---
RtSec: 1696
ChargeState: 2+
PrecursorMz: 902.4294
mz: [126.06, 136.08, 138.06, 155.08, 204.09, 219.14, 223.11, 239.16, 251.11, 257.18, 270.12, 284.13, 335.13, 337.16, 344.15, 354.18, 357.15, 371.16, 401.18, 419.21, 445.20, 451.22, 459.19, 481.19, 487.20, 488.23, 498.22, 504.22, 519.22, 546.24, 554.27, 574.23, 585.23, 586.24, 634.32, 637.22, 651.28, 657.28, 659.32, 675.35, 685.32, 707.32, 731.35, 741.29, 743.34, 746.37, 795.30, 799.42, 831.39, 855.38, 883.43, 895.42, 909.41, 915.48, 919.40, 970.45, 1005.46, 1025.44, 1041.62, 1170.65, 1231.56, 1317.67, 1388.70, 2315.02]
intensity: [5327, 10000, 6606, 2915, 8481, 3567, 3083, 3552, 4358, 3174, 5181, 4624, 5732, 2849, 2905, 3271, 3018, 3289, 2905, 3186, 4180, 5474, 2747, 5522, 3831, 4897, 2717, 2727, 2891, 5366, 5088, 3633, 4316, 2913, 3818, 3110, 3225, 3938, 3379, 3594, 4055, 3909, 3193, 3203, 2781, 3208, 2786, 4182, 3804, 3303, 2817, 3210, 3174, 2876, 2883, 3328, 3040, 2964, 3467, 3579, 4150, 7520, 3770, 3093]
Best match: TGGEAAFELETLDLSHN (highly likely)
Modified residues: none; Molecular formula: C77H118N20O30; Monoisotopic mass: 1802.8323 Da; Backbone bonds with an ion: 5 of 16; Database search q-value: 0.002; Protein: Transforming growth factor beta activator LRRC33 (NRROS, Q86YC3); Species: Homo sapiens; Precursor neutral mass: 1802.844 Da; Order not shown by the fragments: T1-A5, F7-E10, T11-L14, H16-N17
Annotation: 270.12 [y2], 357.15 [y3], 799.42 [y7], 1317.67 [y11], 659.32 [y11 2+], 1388.70 [y12], 487.20 [b6], 1005.46 [b10]

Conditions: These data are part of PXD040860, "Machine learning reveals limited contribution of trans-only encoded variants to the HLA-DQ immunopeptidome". Sample organism: Homo sapiens. Sample conditions: run type: fraction series; strain: IHW09004; material: HLA-homozygous B lymphoblastoid cells; medium: RPMI with 15% fetal bovine serum and sodium pyruvate; extract: HLA-DQ-bound peptides (SPVL3 antibody affinity eluate); fraction: RP-HPLC fraction 23. The analysis was done without digesting the sample with a protease. Source instrument: TripleTOF 5600.